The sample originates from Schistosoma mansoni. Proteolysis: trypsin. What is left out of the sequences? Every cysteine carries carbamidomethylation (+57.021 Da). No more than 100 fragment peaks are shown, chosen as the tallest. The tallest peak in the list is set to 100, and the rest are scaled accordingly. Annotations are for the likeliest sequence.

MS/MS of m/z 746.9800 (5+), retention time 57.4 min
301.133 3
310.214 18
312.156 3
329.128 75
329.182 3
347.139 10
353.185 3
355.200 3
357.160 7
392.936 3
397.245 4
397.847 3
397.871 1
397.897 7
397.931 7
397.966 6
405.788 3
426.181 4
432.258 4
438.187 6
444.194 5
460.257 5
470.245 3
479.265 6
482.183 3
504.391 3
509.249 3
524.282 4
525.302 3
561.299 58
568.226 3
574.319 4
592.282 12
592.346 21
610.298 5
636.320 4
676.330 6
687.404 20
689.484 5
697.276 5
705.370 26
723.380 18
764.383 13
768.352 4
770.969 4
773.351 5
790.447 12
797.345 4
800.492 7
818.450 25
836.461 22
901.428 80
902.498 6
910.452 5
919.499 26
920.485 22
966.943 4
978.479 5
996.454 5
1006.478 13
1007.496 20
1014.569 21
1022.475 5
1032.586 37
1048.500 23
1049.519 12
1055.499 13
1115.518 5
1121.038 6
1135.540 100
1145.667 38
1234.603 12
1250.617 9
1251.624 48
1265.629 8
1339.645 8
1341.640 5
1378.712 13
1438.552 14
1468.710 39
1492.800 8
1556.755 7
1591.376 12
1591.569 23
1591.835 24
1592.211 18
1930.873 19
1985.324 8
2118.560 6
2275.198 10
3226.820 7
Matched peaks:
432.258,y_3
561.299,y_4
676.330,y_5
901.428,y_7
1048.500,y_8
1135.540,y_9
1234.603,y_10
1468.710,y_12
1930.873,y_16
1022.475,y_17(2+)
347.139,b_3
444.194,b_4
1265.629,b_13
1378.712,b_14
329.128,b_3-18
426.181,b_4-18
310.214,internal PVI
329.182,internal ISQ
357.160,internal CPV
397.245,internal PVIS
470.245,internal CPVI
482.183,internal CSPH
525.302,internal PVISQ
Putative peptide: VSCPVIGGHSGITILPVISQCSPHVSFPQDEREK
Confidence: fairly confident
PTMs: only the fixed ones
Elemental formula: C162H260N46O51S2
Matched intensity: 41%
Cleavages seen: 14 of 33
Protein: Malate dehydrogenase (G4VBJ0)
Position in protein: 193-226
Order not fixed by the main ion series: V1-C3, V5-T13, L15-V17, S19-S22, P23-H24, P28-Q29, R32-K34